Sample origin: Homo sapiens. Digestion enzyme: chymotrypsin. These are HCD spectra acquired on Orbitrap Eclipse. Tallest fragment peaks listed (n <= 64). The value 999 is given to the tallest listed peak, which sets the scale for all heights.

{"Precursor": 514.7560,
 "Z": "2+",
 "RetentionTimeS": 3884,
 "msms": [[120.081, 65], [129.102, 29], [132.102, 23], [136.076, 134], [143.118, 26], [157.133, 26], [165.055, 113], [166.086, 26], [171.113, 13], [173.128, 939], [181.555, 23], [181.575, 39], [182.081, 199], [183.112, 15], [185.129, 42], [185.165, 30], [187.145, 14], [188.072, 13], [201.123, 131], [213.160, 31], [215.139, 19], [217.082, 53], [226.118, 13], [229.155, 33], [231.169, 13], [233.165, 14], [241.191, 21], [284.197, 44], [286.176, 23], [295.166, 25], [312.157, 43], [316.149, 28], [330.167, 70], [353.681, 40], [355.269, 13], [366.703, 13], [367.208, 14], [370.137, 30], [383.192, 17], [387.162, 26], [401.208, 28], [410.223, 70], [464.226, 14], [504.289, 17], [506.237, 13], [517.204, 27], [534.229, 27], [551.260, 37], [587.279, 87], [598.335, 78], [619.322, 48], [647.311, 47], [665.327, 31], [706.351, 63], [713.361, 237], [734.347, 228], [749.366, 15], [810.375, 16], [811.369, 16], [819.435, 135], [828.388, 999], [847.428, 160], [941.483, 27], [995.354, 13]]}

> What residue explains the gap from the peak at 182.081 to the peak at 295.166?
It works out to 113.085, which fits leucine or isoleucine (L/I) (residue mass 113.084).

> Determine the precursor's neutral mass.
From (m/z − 1.00728) × 2 we get 1027.497 Da.

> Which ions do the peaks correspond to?
y1 +Y 182.081 | y2 +L 295.166 | y4 +RF 598.335 | y5 +D 713.361 | y6 +D 828.388 | b2 +SL 201.123 | b3 +D 316.149 | b5 +DR 587.279 | b6 +F 734.347 | b7 +L 847.428 | y6-H2O 810.375 | y6-NH3 811.369 | b2-H2O 183.112 | a2 173.128 | a6 706.351 | a7 819.435 | prec-NH3++ 506.237 | int. DDR 387.162 | int. DDRF 534.229 | imm. F 120.081 | imm. Y 136.076

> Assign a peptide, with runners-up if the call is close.
#1 SLDDRFLY - very strong, 99%

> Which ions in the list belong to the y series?
y1, y2, y4, y5 and y6.

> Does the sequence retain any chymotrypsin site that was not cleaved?
3 altogether: after L2, F6 and L7.